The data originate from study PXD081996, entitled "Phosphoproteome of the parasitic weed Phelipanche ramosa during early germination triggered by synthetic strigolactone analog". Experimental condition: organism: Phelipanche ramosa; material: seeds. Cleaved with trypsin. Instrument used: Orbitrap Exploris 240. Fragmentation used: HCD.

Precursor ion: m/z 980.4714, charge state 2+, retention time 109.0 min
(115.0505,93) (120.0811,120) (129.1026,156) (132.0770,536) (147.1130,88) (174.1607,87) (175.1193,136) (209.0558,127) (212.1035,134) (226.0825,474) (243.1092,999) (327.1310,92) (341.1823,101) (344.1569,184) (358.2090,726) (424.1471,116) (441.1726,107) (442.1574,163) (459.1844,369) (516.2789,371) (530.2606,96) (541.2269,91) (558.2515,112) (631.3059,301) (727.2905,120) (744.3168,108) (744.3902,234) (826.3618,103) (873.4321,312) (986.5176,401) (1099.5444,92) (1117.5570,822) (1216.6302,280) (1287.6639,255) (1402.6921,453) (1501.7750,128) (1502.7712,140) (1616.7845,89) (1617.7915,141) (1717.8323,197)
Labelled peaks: y1 +K at 147.1130, y3 +PN at 358.2090, y5 +GT at 516.2789, y6 +D at 631.3059, y7 +I at 744.3902, y8 +E at 873.4321, y9 +L at 986.5176, y10 +M at 1117.5570, y11 +V at 1216.6302, y12 +A at 1287.6639, y13 +D at 1402.6921, y15 +DV at 1616.7845, y16 +T at 1717.8323, b2 +NQ at 243.1092, b3 +T at 344.1569, b4 +D at 459.1844, b5 +V at 558.2515, b7 +DA at 744.3168, y1-H2O at 129.1026, y3-NH3 at 341.1823, y10-H2O at 1099.5444, b2-NH3 at 226.0825, b3-NH3 at 327.1310, b4-H2O at 441.1726, b4-NH3 at 442.1574, b5-NH3 at 541.2269, b7-NH3 at 727.2905, b8-NH3 at 826.3618, a5 at 530.2606, internal-PN at 212.1035, y15 iso1 at 1617.7915
Possible identities:
#1 NQTDVDAVMLEIDGTPNK [0.99]
Mods: none; Calculated mass: 1958.9255 Da; Error: +1.4 ppm; Share of listed intensity explained: 85%; Observed mass: 1958.928 Da; Residues whose order the peaks leave open: N1-Q2, G14-T15, P16-N17